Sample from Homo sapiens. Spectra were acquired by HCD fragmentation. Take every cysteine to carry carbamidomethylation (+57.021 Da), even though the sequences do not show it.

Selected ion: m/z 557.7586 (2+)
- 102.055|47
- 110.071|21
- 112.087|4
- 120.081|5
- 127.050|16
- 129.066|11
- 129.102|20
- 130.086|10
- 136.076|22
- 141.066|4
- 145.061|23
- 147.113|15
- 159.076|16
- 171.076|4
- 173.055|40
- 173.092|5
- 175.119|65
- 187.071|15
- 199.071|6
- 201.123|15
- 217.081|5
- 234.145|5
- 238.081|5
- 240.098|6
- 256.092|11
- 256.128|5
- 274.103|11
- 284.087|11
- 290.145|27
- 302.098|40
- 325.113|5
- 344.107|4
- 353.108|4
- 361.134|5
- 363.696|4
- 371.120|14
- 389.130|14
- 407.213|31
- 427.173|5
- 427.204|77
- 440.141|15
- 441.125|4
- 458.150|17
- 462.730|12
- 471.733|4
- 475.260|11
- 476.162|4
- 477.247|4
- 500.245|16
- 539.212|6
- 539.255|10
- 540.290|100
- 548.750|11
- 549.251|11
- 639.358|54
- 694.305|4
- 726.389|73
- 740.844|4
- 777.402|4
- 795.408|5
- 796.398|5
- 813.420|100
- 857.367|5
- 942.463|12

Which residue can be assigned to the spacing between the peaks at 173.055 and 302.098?
Taking the difference yields 129.043, in agreement with glutamate (E), residue mass 129.043.

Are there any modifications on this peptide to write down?
Yes. The peptide carries the following: deamidation on N1.

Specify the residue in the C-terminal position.
Arginine, symbol R.

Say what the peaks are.
102.06 → imm(E)
110.07 → imm(H)
112.09 → imm(R-NH3)
145.06 → a2
159.08 → int. GE-CO
173.06 → b2
175.12 → y1
187.07 → int. GE
199.07 → int. ES-H2O
217.08 → int. ES
274.10 → a3
284.09 → b3-H2O
290.15 → y2
302.10 → b3
361.13 → a4
363.70 → y6²⁺
371.12 → b4-H2O
389.13 → b4
407.21 → y7²⁺
427.20 → y3
458.15 → b5-H2O
462.73 → y8-H2O²⁺
471.73 → y8²⁺
476.16 → b5
500.25 → y9²⁺
540.29 → y4
548.75 → parent-H2O²⁺
549.25 → parent-NH3²⁺
639.36 → y5
726.39 → y6
795.41 → y7-H2O
796.40 → y7-NH3
813.42 → y7
942.46 → y8

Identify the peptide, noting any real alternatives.
N[+0.9840]GESSVIHDR - 0.99